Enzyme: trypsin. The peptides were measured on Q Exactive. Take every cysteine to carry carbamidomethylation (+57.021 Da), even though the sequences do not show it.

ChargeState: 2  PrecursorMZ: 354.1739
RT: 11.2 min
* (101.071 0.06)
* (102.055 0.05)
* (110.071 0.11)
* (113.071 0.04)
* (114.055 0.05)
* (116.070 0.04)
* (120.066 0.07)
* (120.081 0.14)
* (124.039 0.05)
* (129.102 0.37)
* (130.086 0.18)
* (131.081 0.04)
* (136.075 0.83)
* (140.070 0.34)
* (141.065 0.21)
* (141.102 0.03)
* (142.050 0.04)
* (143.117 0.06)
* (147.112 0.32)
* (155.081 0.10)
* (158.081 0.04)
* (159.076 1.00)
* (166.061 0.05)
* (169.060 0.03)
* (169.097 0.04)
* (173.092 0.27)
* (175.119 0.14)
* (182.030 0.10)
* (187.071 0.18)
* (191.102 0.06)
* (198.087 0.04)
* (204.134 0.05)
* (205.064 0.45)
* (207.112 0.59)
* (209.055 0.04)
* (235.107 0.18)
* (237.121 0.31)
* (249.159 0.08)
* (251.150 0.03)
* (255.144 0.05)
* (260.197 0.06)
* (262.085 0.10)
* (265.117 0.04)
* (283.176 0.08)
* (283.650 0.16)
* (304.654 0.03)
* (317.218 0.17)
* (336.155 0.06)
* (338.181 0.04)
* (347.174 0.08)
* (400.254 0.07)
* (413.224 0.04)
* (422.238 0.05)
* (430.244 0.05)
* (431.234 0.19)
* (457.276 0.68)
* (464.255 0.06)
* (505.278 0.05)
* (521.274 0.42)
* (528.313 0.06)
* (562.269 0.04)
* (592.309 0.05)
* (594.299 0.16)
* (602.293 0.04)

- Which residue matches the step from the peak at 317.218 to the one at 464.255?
  Difference 147.037, in line with methionine (M) with oxidation (residue mass 147.035).

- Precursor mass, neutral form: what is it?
  It is 706.333 Da, since (m/z − 1.00728) × 2 gives that value.

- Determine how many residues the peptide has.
  It contains 7 residues.

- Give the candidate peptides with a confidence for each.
  DAGM[+15.9949]GLK - 0.99

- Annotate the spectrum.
  - 129.10: y1-H2O
- 130.09: y1-NH3
- 147.11: y1
- 159.08: a2
- 169.06: b2-H2O
- 187.07: b2
- 260.20: y2
- 262.09: internal GM[+15.9949]G
- 317.22: y3
- 400.25: y4-CH4SO
- 457.28: y5-CH4SO
- 464.26: y4
- 521.27: y5
- 528.31: y6-CH4SO
- 592.31: y6

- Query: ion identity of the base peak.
  m/z 159.076 = a2; the first 2 residues (DA), charge 1+, minus CO.

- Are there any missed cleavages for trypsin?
  Zero.

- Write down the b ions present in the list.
  b2.

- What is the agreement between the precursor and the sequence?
  By calculation the m/z is 354.1733, which means an error of +1.8 ppm.